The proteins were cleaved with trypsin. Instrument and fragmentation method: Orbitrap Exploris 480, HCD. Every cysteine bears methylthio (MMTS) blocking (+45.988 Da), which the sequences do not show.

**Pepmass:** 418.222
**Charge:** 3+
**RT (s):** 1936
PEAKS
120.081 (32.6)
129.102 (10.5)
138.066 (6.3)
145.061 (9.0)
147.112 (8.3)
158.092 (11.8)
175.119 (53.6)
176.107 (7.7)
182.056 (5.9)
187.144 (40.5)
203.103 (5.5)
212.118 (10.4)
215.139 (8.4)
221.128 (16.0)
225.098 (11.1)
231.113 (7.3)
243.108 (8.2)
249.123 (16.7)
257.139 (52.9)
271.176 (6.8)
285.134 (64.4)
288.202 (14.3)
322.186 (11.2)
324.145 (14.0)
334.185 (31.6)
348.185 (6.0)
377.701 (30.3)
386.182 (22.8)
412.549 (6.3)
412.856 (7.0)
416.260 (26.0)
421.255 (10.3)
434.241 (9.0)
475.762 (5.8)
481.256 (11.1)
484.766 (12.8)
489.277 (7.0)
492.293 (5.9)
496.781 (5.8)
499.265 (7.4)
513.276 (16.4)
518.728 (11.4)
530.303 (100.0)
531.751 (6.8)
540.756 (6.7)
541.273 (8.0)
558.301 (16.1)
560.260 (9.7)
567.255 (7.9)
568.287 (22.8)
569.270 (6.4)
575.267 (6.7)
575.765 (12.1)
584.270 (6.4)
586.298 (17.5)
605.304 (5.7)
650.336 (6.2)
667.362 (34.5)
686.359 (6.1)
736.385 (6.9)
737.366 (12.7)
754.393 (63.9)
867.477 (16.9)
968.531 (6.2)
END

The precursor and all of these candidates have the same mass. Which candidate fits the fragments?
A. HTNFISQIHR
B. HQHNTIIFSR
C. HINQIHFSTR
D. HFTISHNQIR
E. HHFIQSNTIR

Selected: D, HFTISHNQIR. Matched fragment ions of the b and y series: 2 for A, 2 for B, 2 for C, 17 for D and 4 for E.

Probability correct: 0.99
Fragment ions:
m/z 175.119: y_1
m/z 288.202: y_2
m/z 416.260: y_3
m/z 530.303: y_4
m/z 667.362: y_5
m/z 334.185: y_5 2+
m/z 754.393: y_6
m/z 377.701: y_6 2+
m/z 867.477: y_7
m/z 434.241: y_7 2+
m/z 968.531: y_8
m/z 484.766: y_8 2+
m/z 558.301: y_9 2+
m/z 285.134: b_2
m/z 386.182: b_3
m/z 499.265: b_4
m/z 586.298: b_5
m/z 158.092: y_1-NH3
m/z 271.176: y_2-NH3
m/z 513.276: y_4-NH3
m/z 650.336: y_5-NH3
m/z 736.385: y_6-H2O
m/z 737.366: y_6-NH3
m/z 475.762: y_8-H2O 2+
m/z 481.256: b_4-H2O
m/z 568.287: b_5-H2O
m/z 257.139: a_2
m/z 412.549: precursor-NH3 3+
m/z 187.144: int TI-CO
m/z 215.139: int TI
m/z 221.128: int FT-CO
m/z 225.098: int SH
m/z 231.113: int FT-H2O
m/z 243.108: int NQ
m/z 249.123: int FT
m/z 120.081: imm F